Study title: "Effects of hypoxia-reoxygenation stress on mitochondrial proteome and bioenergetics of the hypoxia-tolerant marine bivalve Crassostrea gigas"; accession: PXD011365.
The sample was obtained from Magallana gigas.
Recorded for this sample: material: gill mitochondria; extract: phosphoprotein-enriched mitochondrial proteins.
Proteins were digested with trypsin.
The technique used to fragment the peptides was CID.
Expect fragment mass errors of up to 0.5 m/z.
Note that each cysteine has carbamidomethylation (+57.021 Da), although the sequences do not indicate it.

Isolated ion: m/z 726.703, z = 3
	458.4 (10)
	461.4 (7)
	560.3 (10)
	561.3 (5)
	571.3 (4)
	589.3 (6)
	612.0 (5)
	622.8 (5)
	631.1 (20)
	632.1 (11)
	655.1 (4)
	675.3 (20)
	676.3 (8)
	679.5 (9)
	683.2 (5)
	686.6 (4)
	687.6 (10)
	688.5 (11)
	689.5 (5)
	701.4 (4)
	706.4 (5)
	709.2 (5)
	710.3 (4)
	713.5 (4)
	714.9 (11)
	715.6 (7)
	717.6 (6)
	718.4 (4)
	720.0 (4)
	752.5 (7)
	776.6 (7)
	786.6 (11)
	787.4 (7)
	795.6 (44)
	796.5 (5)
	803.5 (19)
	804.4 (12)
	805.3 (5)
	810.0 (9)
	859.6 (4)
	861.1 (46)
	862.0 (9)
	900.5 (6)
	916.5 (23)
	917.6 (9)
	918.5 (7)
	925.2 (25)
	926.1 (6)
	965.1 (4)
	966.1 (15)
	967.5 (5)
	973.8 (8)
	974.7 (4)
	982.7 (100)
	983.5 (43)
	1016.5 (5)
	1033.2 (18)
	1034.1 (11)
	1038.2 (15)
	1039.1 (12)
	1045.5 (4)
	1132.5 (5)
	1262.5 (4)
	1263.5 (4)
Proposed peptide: no peptide assigned